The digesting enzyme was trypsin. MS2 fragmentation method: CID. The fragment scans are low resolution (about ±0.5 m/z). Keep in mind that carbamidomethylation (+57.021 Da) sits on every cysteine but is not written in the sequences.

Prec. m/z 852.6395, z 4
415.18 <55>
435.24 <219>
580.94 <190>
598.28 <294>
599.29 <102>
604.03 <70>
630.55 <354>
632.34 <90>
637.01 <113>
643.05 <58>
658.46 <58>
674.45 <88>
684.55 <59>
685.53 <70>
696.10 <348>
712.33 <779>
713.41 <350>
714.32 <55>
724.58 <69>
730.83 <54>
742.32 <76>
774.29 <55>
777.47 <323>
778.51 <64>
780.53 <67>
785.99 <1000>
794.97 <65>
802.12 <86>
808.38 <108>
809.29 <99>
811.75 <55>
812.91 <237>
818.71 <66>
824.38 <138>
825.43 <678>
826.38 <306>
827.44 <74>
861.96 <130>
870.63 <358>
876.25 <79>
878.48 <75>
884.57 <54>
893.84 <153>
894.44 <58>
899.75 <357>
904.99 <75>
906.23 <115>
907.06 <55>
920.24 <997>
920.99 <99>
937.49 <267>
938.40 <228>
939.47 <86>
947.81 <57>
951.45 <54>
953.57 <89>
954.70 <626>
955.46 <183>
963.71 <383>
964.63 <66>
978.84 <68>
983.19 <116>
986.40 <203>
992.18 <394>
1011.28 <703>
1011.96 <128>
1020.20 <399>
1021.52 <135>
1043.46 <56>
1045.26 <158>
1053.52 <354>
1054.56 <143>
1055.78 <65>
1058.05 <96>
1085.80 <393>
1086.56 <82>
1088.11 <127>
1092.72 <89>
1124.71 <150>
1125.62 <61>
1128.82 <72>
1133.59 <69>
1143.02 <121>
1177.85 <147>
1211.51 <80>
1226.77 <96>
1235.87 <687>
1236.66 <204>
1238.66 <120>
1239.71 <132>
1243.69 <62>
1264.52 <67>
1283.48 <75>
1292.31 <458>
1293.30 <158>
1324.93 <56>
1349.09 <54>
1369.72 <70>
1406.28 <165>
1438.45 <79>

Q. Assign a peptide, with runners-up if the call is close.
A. YFHRPADGSEVMYDAVSIMNADILNYCQK
How sure: 98%
Alternatives: nothing close

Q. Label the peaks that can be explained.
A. y3 at 435.24 | b10 2+ or b15 3+ at 580.94 | y4 at 598.28 | y4 13C at 599.29 | b11 2+ at 630.55 | y11 2+ at 685.53 | b12 2+ at 696.10 | y5 at 712.33 | y5 13C at 713.41 | b13 2+ at 777.47 | y6-NH3 at 808.38 | b22 3+ at 824.38 | y6 at 825.43 | y6 13C at 826.38 | y15 2+ or b15 2+ at 870.63 | b24 3+ at 899.75 | b16 2+ at 920.24 | b25 3+ at 937.49 | b17 2+ at 963.71 | b26 3+ at 992.18 | b18 2+ at 1020.20 | b27 3+ at 1045.26 | y8 at 1053.52 | y8 13C at 1054.56 | b19 2+ at 1085.80 | b28 3+ at 1088.11 | y19 2+ at 1124.71 | b22-H2O 2+ at 1226.77 | b22 2+ at 1235.87 | y10 at 1238.66 | b23 2+ at 1292.31 | y11 at 1369.72

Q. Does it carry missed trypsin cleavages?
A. No missed sites.

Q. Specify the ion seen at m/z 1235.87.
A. That's b22 2+ at m/z 1235.87, in other words the first 22 residues (YFHRPADGSEVMYDAVSIMNAD), charge 2+.

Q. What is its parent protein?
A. Protein cornichon homolog 2 (Cnih2, O35089, Mus musculus), residues 105 to 133; the same sequence is also encoded elsewhere (other genes: 1).